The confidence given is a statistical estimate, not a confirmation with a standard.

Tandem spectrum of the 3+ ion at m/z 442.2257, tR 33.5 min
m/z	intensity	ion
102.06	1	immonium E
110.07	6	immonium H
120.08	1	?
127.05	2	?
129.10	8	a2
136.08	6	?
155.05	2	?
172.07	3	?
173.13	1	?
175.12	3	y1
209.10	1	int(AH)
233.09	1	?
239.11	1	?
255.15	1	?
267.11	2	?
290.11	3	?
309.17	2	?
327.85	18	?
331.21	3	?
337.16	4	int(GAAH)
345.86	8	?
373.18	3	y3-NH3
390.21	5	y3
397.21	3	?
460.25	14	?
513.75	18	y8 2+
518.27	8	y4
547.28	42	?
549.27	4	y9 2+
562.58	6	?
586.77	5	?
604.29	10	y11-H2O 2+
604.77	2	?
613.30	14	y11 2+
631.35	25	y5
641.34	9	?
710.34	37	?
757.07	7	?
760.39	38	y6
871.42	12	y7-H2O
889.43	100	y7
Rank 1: VGAAHEELQQSR (high)
Modified residues: none | Formula: C54H89N19O20 | From protein: Prelamin-A/C (Lmna, P48678) | Location: 285-296 | Organism: Mus musculus | Precursor neutral mass: 1323.655 Da | Specificity: one end was not made by the enzyme

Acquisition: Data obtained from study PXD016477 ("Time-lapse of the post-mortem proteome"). This one is from Mus musculus. Recorded for this sample: strain: CBB6F1; material: mandible (dentary); genotype: wild type; treatment: post-mortem at 21 °C; time: 24 h post-mortem. Digestion was done with trypsin. Spectra from Q Exactive.